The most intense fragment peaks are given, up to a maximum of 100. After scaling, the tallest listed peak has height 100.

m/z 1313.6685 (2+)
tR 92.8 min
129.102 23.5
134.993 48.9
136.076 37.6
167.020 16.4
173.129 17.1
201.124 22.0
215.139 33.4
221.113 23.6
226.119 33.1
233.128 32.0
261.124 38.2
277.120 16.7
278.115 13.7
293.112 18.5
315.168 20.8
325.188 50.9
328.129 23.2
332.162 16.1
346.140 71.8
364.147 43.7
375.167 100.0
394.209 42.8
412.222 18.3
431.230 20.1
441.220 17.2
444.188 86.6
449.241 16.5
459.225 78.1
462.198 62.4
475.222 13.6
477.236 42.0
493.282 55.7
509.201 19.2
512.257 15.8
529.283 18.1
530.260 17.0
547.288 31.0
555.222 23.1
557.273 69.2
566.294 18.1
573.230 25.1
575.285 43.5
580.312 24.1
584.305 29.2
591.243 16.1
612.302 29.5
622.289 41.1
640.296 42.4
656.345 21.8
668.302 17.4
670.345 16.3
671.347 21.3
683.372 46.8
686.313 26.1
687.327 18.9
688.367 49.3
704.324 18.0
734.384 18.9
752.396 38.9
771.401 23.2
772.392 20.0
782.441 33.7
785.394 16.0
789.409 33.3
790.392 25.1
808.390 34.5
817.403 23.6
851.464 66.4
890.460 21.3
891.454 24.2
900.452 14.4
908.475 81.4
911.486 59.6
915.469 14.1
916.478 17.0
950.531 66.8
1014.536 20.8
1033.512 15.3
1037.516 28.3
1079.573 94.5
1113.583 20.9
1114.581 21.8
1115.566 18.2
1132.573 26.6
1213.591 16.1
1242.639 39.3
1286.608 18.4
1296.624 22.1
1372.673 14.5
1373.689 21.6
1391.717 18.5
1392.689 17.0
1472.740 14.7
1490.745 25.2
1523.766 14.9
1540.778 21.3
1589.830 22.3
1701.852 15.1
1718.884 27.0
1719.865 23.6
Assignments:
m/z 221.113: y(2)
m/z 908.475: y(8)
m/z 1037.516: y(9)
m/z 277.120: b(2)
m/z 364.147: b(3)
m/z 477.236: b(4)
m/z 640.296: b(5)
m/z 808.390: b(7)
m/z 1033.512: b(9)
m/z 1132.573: b(10)
m/z 1490.745: b(14)
m/z 1589.830: b(15)
m/z 1718.884: b(16)
m/z 890.460: y(8)-H2O
m/z 891.454: y(8)-NH3
m/z 346.140: b(3)-H2O
m/z 459.225: b(4)-H2O
m/z 622.289: b(5)-H2O
m/z 790.392: b(7)-H2O
m/z 1373.689: b(13)-H2O
m/z 1472.740: b(14)-H2O
m/z 1701.852: b(16)-NH3
m/z 449.241: a(4)
m/z 612.302: a(5)
m/z 315.168: int. QVS
m/z 325.188: int. PQV
m/z 332.162: int. YPA
m/z 375.167: int. PYN
m/z 394.209: int. PAPQ
m/z 412.222: int. PQVS
m/z 462.198: int. PYNS
m/z 493.282: int. PAPQV
m/z 575.285: int. PYNSI
m/z 580.312: int. PAPQVS
m/z 584.305: int. PQVSTA
m/z 688.367: int. PYNSIL
m/z 136.076: Y immonium
Best match: EFSIYPAPQVSTAVVEPYNSILTT
Est. probability: 0.90
Competing matches: none in contention
PTMs: none | Molecular formula: C121H184N26O39 | Precursor error: +0.4 ppm | Precursor neutral mass: 2625.322 Da | Residues the ladder does not order: E1-F2, P6-A7, P8-Q9, S11-V14, P17-L22

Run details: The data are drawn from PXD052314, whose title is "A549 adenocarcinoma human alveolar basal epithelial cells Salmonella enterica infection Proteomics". Species in the dataset: Escherichia coli and Homo sapiens. Conditions of this sample: strain: A549; material: cells. No protease step here; the peptides were measured undigested. Data were collected with HCD fragmentation on Orbitrap Exploris 480.